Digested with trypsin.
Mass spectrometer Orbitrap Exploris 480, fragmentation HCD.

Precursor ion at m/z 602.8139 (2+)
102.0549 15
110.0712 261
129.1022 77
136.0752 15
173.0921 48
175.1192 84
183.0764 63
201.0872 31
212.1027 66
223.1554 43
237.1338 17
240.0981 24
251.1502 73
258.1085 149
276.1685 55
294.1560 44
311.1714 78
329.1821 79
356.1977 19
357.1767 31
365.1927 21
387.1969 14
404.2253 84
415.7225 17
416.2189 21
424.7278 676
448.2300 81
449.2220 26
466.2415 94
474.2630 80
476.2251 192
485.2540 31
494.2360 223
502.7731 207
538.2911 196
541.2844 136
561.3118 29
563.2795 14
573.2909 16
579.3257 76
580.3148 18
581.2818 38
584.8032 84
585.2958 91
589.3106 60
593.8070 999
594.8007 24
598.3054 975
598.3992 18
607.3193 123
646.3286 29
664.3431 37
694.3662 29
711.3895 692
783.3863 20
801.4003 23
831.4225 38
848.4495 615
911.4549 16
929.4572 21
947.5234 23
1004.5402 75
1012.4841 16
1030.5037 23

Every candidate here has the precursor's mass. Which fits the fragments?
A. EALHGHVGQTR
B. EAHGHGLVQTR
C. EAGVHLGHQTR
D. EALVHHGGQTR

Candidate C. Ion matches (b and y): 10 for A, 10 for B, 23 for C and 10 for D.

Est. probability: 99%
Ion assignments: 593.8070 precursor-H2O^2; 598.3054 y5; 711.3895 y6; 424.7278 y7^2; 848.4495 y7; 110.0712 immonium H; 494.2360 b5; 502.7731 y9^2; 538.2911 y10^2; 476.2251 b5-H2O; 258.1085 b3; 541.2844 y4; 607.3193 b6; 466.2415 a5; 404.2253 y3; 175.1192 y1; 474.2630 y8^2; 329.1821 a4; 579.3257 a6; 1004.5402 y9; 251.1502 int HL; 183.0764 b2-H2O; 589.3106 b6-H2O; 276.1685 y2; 173.0921 a2; 294.1560 int GVH; 223.1554 int HL-CO; 581.2818 y5-NH3; 831.4225 y7-NH3; 664.3431 b7; 201.0872 b2; 357.1767 b4; 694.3662 y6-NH3; 646.3286 b7-H2O; 240.0981 b3-H2O; 801.4003 b8; 947.5234 y8; 1030.5037 b10; 365.1927 int AGVH; 929.4572 b9; 416.2189 y7-NH3^2; 783.3863 b8-H2O; 356.1977 y6^2; 237.1338 int VH; 415.7225 y7-H2O^2; 911.4549 b9-H2O; 102.0549 a1; 387.1969 y3-NH3